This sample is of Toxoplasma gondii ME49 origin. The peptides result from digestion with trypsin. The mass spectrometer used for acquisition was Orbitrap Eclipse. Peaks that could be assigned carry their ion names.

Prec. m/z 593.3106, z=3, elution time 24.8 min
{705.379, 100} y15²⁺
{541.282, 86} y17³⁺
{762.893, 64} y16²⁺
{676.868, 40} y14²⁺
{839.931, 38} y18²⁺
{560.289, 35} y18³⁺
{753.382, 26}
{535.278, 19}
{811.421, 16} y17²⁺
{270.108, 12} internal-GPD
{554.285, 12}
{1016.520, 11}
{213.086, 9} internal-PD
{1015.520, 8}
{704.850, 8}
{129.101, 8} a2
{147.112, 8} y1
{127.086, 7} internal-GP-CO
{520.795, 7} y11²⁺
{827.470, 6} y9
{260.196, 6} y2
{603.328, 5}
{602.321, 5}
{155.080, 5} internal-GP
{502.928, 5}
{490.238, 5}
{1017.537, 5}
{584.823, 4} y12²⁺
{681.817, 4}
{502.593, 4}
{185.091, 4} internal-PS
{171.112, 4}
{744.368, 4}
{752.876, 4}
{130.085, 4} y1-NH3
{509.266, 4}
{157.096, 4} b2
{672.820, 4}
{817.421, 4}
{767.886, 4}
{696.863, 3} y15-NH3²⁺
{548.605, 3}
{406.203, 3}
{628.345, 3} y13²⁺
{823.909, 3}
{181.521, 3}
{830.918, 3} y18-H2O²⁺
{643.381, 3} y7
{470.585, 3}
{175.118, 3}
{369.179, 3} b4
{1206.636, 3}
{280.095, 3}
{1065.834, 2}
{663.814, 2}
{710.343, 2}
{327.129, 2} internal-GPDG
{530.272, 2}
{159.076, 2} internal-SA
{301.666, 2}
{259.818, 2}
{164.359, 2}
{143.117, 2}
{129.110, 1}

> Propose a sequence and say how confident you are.
VGPDGPSQGRPSPAGSALK [almost certain, 99%]